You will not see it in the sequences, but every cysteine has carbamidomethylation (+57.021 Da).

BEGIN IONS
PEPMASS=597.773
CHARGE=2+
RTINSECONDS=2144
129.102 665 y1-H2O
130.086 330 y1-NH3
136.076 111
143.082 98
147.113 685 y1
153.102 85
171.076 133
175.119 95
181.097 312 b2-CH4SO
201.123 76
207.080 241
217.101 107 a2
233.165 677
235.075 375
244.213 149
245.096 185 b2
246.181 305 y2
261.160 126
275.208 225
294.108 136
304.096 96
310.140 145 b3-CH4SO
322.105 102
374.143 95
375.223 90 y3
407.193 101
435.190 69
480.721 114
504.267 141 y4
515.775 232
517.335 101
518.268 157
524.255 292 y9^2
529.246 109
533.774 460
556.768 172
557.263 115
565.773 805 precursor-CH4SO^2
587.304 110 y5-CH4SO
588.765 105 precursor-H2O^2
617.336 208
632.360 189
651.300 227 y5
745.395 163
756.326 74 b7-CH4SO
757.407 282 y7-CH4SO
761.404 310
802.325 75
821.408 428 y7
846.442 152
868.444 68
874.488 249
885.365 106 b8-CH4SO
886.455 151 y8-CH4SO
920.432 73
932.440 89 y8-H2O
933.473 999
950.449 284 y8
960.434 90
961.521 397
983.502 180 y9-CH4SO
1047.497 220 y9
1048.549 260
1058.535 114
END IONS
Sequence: M(ox)PEGLM(ox)EEVK (99%)
PTMs: oxidation on M1 and oxidation on M6
Elemental formula: C49H83N11O19S2
Explained intensity: 45%
Backbone bonds with an ion: 8 of 9
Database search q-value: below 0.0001
Neutral mass: 1193.531 Da
Residues the ladder does not order: G4-L5
Likely interfering peptide: M(ox)SSLEDEIKK, 2+, precursor 598.30. Ions: 235.075 is b2, 275.208 is y2, 322.105 is b3, 435.190 is b4, 517.335 is y4, 632.360 is y5, 761.404 is y6, 874.488 is y7, 961.521 is y8, 1048.549 is y9

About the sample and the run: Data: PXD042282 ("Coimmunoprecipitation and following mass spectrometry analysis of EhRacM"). The specimen is from Entamoeba histolytica HM-1:IMSS. Experimental condition: strain: HM-1:IMSS; material: trophozoites; genotype: empty vector (pEhEx-HA mock); treatment: DSP crosslinking; medium: BIS medium; extract: anti-HA co-immunoprecipitation eluate. Proteins were subjected to digestion with trypsin. Data acquired on Orbitrap Fusion Lumos.